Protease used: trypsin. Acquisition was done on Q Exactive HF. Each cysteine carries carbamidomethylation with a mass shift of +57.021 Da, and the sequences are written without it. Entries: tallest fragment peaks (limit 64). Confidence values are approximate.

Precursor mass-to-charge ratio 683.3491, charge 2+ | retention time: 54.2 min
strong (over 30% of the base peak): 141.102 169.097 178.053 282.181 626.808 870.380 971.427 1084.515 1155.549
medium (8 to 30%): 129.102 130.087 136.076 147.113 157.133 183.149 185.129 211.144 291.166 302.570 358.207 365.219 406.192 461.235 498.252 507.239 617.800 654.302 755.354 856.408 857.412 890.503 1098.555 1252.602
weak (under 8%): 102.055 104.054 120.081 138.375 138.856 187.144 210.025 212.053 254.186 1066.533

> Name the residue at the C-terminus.
K, lysine.

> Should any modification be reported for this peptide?
Nope.

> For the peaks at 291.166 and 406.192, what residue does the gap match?
Observed difference: 115.026. Matching residue: aspartate (D). Residue mass: 115.027.

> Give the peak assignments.
120.081: Imm-F; 129.102: y1-H2O; 130.087: y1-NH3; 141.102: internal PA-CO; 147.113: y1; 157.133: internal AL-CO; 169.097: internal PA; 183.149: a2; 185.129: internal AL; 211.144: b2; 254.186: a3; 282.181: b3; 291.166: y3; 406.192: y4; 498.252: internal PALTD; 507.239: y5; 617.800: y12-H2O 2+; 626.808: y12 2+; 654.302: y6; 755.354: y7; 870.380: y8; 971.427: y9; 1084.515: y10; 1155.549: y11; 1252.602: y12

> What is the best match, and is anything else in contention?
IPALTDTFTDGSK (confidence 99%)